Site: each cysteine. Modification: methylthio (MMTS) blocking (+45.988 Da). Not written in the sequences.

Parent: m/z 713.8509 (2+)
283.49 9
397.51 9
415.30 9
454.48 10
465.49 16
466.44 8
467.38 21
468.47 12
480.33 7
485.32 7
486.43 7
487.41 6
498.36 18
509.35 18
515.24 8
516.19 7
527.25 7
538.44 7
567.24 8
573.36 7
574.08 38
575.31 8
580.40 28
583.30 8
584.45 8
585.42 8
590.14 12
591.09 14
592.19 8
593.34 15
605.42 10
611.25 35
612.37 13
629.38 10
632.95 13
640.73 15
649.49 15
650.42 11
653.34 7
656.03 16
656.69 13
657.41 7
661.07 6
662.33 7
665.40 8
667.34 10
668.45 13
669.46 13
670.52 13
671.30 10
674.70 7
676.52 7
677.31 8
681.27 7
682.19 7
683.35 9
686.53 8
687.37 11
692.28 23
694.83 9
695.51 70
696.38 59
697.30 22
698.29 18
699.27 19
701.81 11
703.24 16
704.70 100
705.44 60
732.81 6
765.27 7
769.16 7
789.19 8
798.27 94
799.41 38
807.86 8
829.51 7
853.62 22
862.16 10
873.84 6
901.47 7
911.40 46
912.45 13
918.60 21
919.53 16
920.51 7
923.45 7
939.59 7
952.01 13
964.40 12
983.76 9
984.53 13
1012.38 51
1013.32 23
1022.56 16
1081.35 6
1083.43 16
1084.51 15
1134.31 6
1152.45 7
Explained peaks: 415.30 [b6+], 509.35 [y5+], 580.40 [y6+], 611.25 [b8-H2O+], 612.37 [b8-H2O+ 13C], 629.38 [b8+], 704.70 [precursor-H2O++], 798.27 [y8+], 799.41 [y8+ 13C], 911.40 [y9+], 912.45 [y9+ 13C], 1012.38 [y10+], 1013.32 [y10+ 13C], 1081.35 [b12+], 1083.43 [y11+], 1134.31 [b13-H2O+]
Match: AGAGSATLSMAYAGAK
How sure: confident, 99%
Alternative assignments: n/a
Modified residues: none
Molecular formula: C60H99N17O21S
Calculated mass: 1425.6922 Da
Matched intensity: 32%
Cleavages seen: 7 of 15
Taxon: Bemisia tabaci
Observed mass: 1425.687 Da
Stretches of unproven order: A1-S5, S9-M10, A13-K16

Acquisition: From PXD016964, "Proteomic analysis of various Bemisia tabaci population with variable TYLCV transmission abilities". Material from Bemisia tabaci was analysed. Experimental condition: material: whole adult insects; medium: cotton seedlings. Proteolytic enzyme: trypsin. Data were collected on LTQ Orbitrap Velos. Fragments were measured at unit resolution, so match them within 0.5 m/z.